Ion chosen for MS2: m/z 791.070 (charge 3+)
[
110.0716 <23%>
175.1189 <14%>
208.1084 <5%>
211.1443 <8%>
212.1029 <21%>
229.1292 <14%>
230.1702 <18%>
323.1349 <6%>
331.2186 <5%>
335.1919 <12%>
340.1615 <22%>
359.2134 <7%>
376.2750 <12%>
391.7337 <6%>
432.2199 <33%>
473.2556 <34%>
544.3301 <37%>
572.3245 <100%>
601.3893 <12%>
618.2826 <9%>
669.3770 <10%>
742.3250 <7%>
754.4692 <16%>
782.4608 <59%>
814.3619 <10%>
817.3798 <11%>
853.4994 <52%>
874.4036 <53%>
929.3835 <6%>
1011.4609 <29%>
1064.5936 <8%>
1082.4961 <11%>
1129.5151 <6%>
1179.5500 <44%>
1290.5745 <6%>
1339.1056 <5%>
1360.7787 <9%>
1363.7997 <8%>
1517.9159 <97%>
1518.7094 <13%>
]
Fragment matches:
imm(H) 110.0716
y1 175.1189
int PL 211.1443
int PN 212.1029
whole tag 230.1702
a1 331.2186
int PNQ 340.1615
b1 359.2134
y3 432.2199
b3 473.2556
a4 544.3301
b4 572.3245
y5 618.2826
b5 669.3770
a6 754.4692
b6 782.4608
y7 817.3798
b7 853.4994
y8 874.4036
y9 1011.4609
b9 1064.5936
y10 1082.4961
y11 1179.5500
y12-NH3 1290.5745
y14 1518.7094
Rank 1: [TMT6plex]-EGGVPLAPNQPAHGAQADQER
Estimated confidence: high, 99%
Modified residues: a TMT 6/10/11-plex tag on the N-terminus | Bond coverage: 15 of 20 | Protein match: Autophagy-related protein 13 (ATG13, A0A8C0YX87) | Organism: Canis lupus | Precursor neutral mass: 2370.188 Da | Order taken from the database: P8-N9, A15-Q16, A17-D18, Q19-E20

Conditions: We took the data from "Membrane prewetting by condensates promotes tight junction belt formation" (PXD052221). The sample originates from Canis lupus familiaris. Recorded for this sample: strain: MDCK-II. The protease here was trypsin. Instrument for these spectra: Orbitrap Fusion Lumos.